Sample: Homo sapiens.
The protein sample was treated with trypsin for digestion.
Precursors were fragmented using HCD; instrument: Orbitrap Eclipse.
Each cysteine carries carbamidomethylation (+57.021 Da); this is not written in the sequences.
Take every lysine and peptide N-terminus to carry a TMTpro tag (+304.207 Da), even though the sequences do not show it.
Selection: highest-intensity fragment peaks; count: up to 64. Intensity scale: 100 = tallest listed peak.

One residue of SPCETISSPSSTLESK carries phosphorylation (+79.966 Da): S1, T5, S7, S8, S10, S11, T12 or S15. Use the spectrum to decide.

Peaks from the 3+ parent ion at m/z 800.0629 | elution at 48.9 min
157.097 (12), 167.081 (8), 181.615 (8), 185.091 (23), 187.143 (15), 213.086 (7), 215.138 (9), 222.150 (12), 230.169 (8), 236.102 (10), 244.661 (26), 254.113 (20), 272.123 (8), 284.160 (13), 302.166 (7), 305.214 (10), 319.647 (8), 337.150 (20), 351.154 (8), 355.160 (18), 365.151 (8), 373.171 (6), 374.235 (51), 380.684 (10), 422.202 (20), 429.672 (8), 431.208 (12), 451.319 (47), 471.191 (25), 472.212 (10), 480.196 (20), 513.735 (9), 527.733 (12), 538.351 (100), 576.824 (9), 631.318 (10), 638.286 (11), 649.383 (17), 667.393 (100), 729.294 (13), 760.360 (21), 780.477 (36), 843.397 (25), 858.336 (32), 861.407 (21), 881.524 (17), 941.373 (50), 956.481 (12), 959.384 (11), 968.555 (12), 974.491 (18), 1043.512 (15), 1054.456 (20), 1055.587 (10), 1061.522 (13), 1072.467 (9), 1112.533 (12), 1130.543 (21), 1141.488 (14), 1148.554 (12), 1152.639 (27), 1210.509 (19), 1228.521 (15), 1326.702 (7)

It is S1, and not T5, that fits b1 at 472.212, b3 at 729.294 and b4 at 858.336. Checked against b3 at 729.294, b4 at 858.336 and b5 at 959.384: S1 fits, no fit for S7. A modification at S1 accounts for b3 at 729.294, b4 at 858.336 and b5 at 959.384, whereas one at S8 does not. The residue carrying it is S1: S(ph)PCETISSPSSTLESK.

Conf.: almost certain
Labelled peaks:
157.097 internal SP-CO
167.081 internal SP-H2O
185.091 internal SP
187.143 internal TI-CO
215.138 internal TI
254.113 internal SSP-H2O
272.123 internal SSP
305.214 tag ion
373.171 internal PSST
451.319 y1
472.212 b1
538.351 y2
576.824 y8++
631.318 b3-H3PO4
649.383 y3-H2O
667.393 y3
729.294 b3
760.360 b4-H3PO4
780.477 y4
858.336 b4
861.407 b5-H3PO4
881.524 y5
941.373 b5-H2O
959.384 b5
968.555 y6
974.491 b6-H3PO4
1054.456 b6-H2O
1055.587 y7
1061.522 b7-H3PO4
1072.467 b6
1141.488 b7-H2O
1148.554 b8-H3PO4
1152.639 y8
1228.521 b8-H2O
1326.702 y10